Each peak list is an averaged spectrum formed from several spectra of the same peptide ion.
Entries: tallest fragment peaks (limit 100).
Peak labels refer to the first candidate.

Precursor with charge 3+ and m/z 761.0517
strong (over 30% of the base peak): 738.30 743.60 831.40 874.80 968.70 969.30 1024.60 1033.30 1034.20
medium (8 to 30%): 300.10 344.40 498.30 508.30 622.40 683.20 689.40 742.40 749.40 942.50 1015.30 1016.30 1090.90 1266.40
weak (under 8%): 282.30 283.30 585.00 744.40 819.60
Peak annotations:
819.60 y8
508.30 y10 2+
738.30 y14 2+
831.40 y16 2+
874.80 y17 2+
968.70 y19 2+
1033.30 y20 2+
689.40 y20 3+
1090.90 y21 2+
1266.40 b12
1024.60 b20 2+
1016.30 b20-NH3 2+
683.20 y20-H2O 3+ or b20 3+
1015.30 y10 or b20-H2O 2+
Possible sequences: {"TDESTSSVTETKPVTSKPTASK": "90%"}
Elemental formula: C94H161N25O40; Intensity explained: 67%; Protein: Nucleoporin nup211 (nup211, O74424); Location: 1712-1733; Protein's organism: Schizosaccharomyces pombe

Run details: Organism: Schizosaccharomyces pombe. Precursors were fragmented using CID. Fragment tolerance: 0.5 m/z.